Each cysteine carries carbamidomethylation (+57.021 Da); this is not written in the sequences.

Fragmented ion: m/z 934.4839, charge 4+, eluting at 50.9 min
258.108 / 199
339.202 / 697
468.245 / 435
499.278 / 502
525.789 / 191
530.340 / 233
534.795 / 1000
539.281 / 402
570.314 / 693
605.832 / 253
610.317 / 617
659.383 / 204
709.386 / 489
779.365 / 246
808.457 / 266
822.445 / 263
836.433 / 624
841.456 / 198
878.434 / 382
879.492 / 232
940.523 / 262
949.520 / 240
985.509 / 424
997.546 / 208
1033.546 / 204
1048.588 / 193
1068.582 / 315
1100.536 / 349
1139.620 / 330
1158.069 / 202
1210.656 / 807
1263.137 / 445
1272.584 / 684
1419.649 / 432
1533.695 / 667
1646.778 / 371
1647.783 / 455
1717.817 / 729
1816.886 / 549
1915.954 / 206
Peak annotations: 258.11 [int. QE], 339.20 [int. PLQ], 468.25 [int. PLQE], 499.28 [b9++], 525.79 [b10-H2O++], 530.34 [y4], 534.80 [b10++], 539.28 [int. PLQEA], 570.31 [b11++], 605.83 [b12++], 610.32 [int. PLQEAA], 659.38 [y5], 822.45 [y6], 841.46 [b7], 940.52 [b8], 985.51 [y7], 997.55 [b9], 1068.58 [b10], 1100.54 [y8], 1139.62 [b11], 1158.07 [y20++], 1210.66 [b12], 1263.14 [y22++], 1272.58 [y10], 1419.65 [y11], 1533.70 [y12], 1646.78 [y13], 1647.78 [y13 13C], 1717.82 [y14], 1816.89 [y15], 1915.95 [y16]
Candidate sequences: {"KVHDFLTVGAAAPLQEAAVVALNFGDDYYENLKR": "99%"}
Modified residues: none; Elemental formula: C170H260N44O51; Precursor mass error: -1.0 ppm; Matched intensity: 82%; Bonds covered: 19 of 33; From protein: Aminotransferase (Cthe_2793, A3DJ63); Taxon: Acetivibrio thermocellus; Residues whose order the peaks leave open: K1-T7, P13-L14, Q15-A18, G25-D26, N31-R34

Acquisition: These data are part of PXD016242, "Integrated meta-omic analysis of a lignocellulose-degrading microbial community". Recorded for this sample: organism: SEM1b microbial consortium (Ruminiclostridium thermocellum, Coprothermobacter proteolyticus, Methanothermobacter thermautotrophicus and others); material: cells from culture; medium: spruce cellulose medium; time: 18 h. Cleavage enzyme: trypsin. The measurements used Q Exactive as the mass spectrometer and HCD for fragmentation.